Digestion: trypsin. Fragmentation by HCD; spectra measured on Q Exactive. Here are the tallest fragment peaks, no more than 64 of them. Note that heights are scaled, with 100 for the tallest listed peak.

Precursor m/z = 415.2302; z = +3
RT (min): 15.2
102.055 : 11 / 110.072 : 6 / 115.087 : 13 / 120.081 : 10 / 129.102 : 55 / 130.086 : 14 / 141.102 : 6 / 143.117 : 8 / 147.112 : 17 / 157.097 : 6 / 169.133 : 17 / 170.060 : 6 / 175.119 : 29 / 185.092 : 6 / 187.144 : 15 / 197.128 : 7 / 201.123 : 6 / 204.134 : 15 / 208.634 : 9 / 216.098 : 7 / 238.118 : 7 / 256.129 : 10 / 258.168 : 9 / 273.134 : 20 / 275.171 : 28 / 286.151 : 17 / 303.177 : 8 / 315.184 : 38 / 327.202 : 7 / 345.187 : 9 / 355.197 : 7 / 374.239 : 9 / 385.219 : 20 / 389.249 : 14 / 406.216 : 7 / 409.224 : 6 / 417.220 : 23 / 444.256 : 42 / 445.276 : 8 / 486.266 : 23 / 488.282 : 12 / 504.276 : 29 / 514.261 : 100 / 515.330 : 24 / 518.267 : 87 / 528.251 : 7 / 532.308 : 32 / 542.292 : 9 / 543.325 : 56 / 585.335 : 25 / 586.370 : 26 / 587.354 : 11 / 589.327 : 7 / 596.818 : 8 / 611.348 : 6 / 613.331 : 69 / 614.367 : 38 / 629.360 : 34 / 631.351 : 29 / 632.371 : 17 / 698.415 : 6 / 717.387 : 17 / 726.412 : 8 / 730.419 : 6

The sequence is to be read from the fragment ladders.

Neutral mass 1242.669 Da (precursor m/z 415.2302, 3+).

y series, read from the C-terminus, starting from water plus a proton (19.018):
y1 175.119: +156.101 = R
y2 303.177: +128.058 = Q
y3 417.220: +114.043 = N
y4 518.267: +101.047 = T
y5 631.351: +113.084 = L/I
y6 730.419: +99.068 = V
From the final y ion to the full peptide (MH+): 513.26 = an unread stretch

The b-ion series, read from the N-terminus, with a start of 1.007 (one proton):
b2 286.151: +285.144 = possibly E + R, or V + W
b3 385.219: +99.068 = V
b4 514.261: +129.042 = E
b5 613.331: +99.070 = V
b6 726.412: +113.081 = L/I

Combined: [285.144]VEVLTNQR. These steps give only the mass of each gap. L = Leu or Ile.

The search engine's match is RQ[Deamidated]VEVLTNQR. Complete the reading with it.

285.144 = RQ[Deamidated] (calculated 285.144)
Whole peptide: calculated 1242.668 Da, measured 1242.669.

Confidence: confident
Interpreted peaks:
ion	m/z
y1	175.12
y2	303.18
y3	417.22
y4	518.27
y5	631.35
y6	730.42
b2	286.15
b3	385.22
b4	514.26
b5	613.33
b6	726.41
b6-NH3++	355.20
a4	486.27
a5	585.34
a6	698.42
p-H2O+++	409.22
imm. E	102.06